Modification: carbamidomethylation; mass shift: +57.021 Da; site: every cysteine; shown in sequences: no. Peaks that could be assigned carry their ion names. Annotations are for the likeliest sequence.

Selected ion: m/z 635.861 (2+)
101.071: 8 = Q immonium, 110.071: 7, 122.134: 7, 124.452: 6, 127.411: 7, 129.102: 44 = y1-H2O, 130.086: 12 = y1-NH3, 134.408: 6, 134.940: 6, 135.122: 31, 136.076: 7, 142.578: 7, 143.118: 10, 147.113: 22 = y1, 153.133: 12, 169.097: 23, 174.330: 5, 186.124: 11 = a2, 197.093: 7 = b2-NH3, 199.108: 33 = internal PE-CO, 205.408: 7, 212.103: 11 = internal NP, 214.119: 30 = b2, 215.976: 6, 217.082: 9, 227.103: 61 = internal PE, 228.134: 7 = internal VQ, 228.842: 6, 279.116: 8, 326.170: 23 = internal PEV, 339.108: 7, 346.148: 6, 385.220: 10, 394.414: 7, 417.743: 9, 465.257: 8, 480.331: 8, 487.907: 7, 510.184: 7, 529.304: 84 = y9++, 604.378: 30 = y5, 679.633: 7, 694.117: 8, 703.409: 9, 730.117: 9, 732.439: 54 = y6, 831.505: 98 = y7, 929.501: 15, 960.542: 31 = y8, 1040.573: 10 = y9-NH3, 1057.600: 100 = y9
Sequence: VNPEVQSTLRK
Probability correct: 99%
Modified residues: none; Molecular formula: C54H95N17O18; Calculated mass: 1269.7041 Da; Explained intensity: 70%; Bonds covered: 6 of 10; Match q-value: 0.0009; Measured neutral mass: 1269.707 Da; Order not shown by the fragments: V1-N2, S7-R10

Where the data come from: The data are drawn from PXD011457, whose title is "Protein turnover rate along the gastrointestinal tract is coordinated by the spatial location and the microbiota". The biological material was derived from Mus musculus. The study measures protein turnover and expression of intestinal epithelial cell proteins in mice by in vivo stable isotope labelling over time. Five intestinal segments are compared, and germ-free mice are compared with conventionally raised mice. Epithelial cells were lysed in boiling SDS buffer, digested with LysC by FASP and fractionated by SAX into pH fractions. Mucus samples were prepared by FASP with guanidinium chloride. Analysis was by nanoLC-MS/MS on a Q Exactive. The spectra were recorded with HCD fragmentation.